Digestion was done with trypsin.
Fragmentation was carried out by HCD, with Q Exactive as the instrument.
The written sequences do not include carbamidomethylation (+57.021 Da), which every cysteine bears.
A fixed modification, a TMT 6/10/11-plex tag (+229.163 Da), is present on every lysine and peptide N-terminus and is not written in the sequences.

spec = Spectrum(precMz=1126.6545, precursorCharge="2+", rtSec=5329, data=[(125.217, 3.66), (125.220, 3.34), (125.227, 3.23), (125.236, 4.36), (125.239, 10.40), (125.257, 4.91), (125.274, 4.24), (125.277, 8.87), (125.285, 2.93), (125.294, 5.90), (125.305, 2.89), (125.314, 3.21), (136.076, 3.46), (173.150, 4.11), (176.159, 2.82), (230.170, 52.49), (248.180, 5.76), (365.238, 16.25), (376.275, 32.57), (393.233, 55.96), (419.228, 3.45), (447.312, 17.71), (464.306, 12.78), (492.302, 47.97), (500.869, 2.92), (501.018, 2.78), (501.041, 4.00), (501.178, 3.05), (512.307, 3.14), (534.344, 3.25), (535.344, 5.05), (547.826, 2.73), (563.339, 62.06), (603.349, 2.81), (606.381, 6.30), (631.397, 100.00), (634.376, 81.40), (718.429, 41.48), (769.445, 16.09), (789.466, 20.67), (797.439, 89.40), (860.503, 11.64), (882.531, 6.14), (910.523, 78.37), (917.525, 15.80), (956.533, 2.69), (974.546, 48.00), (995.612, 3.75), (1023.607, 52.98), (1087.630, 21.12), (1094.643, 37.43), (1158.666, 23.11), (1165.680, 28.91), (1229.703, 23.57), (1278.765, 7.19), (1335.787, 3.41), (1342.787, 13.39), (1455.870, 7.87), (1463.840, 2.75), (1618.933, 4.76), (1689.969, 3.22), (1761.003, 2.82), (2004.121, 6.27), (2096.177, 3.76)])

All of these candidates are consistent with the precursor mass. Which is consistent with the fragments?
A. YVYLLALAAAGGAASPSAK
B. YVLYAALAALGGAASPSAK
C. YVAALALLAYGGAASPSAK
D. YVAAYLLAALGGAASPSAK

It's D: YVAAYLLAALGGAASPSAK. Match counts for b and y ions: 15 for A, 23 for B, 19 for C and 29 for D.

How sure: near certain, 99%
Assigned peaks:
ion	m/z
y4	631.40
b5	797.44
b4	634.38
b6	910.52
b3	563.34
b1	393.23
b7	1023.61
intact tag	230.17
y9	974.55
b2	492.30
y5	718.43
b8	1094.64
y1	376.28
b9	1165.68
y12	1229.70
y11	1158.67
y10	1087.63
y6	789.47
y2	447.31
a1	365.24
a5	769.45
y8	917.53
y13	1342.79
a2	464.31
y7	860.50
y14	1455.87
b10	1278.77
a4	606.38
a6	882.53
a3	535.34
y15	1618.93
a7	995.61
Y immonium	136.08
AAYL internal	419.23
b11	1335.79
y3	534.34
y16	1689.97
y17	1761.00
b13	1463.84
y9-H2O	956.53